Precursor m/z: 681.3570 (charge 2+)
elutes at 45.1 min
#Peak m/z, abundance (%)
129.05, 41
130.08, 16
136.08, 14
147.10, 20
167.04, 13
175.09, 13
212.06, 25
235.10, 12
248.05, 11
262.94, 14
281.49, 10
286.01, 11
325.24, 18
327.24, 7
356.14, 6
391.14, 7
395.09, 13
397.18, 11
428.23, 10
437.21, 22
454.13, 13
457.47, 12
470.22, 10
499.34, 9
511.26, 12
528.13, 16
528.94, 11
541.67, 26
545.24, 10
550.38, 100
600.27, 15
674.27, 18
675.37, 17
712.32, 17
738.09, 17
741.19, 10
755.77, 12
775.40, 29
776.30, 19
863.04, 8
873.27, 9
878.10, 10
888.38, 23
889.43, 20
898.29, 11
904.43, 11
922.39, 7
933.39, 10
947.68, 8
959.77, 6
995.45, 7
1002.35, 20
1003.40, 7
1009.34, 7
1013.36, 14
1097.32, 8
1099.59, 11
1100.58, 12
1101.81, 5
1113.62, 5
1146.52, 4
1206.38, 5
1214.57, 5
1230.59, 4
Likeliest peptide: MMPLLTFQPQR
Estimated probability: 0.99
Formula: C61H100N16O15S2; Calculated monoisotopic mass: 1360.6995 Da; Mass error: -0.1 ppm; Matched intensity: 24%; Bond coverage: 5 of 10; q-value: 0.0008; Observed mass: 1360.699 Da; Residues the ladder does not order: L4-F7, Q8-Q10
Explained peaks: 175.09 y1, 528.13 y4, 1002.35 y8, 1099.59 y9, 550.38 y9²⁺, 1230.59 y10, 262.94 b2, 286.01 y2-NH3, 511.26 y4-NH3, 235.10 a2, 1003.40 y8+i

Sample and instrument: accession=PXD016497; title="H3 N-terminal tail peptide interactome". Organism: Xenopus laevis. Sample conditions: material: egg extract; extract: biotinylated H3.3 N-terminal tail peptide pull-down, streptavidin beads. Digestion of the proteins employed trypsin. How were the spectra acquired? On Orbitrap Fusion, using HCD. Fragments were measured at unit resolution, so match them within 0.5 m/z.